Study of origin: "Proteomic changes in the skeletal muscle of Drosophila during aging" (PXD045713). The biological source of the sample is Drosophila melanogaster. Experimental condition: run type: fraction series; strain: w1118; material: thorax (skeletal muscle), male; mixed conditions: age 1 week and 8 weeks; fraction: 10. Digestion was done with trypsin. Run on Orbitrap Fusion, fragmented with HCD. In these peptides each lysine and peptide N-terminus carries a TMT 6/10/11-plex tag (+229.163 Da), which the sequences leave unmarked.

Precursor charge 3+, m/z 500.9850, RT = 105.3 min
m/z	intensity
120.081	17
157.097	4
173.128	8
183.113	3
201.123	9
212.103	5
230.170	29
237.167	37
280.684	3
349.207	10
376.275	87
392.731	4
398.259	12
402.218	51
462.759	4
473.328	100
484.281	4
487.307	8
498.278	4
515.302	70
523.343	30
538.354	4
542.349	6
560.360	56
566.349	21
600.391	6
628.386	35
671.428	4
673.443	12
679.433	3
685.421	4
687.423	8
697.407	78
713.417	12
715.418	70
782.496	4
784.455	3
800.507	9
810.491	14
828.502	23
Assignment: GDIISLISPK - 0.99
PTMs: only the fixed ones
Formula: C63[13C]8H123N13[15N]2O19
Matched intensity: 83%
Bond coverage: 8 of 9
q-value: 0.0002
Taxon: Drosophila melanogaster
Order not fixed by the main ion series: G1-D2
Assignments: {"int(IS-CO)": 173.13, "int(IS-H2O)": 183.11, "int(IS)": 201.12, "cleaved tag": 230.17, "y2^2": 237.17, "y3^2": 280.68, "y1": 376.28, "b2": 402.22, "y2": 473.33, "a3": 487.31, "b3": 515.30, "y3-H2O": 542.35, "y3": 560.36, "a4": 600.39, "b4": 628.39, "y4": 673.44, "a5": 687.42, "b5-H2O": 697.41, "b5": 715.42, "a6": 800.51, "b6-H2O": 810.49, "b6": 828.50}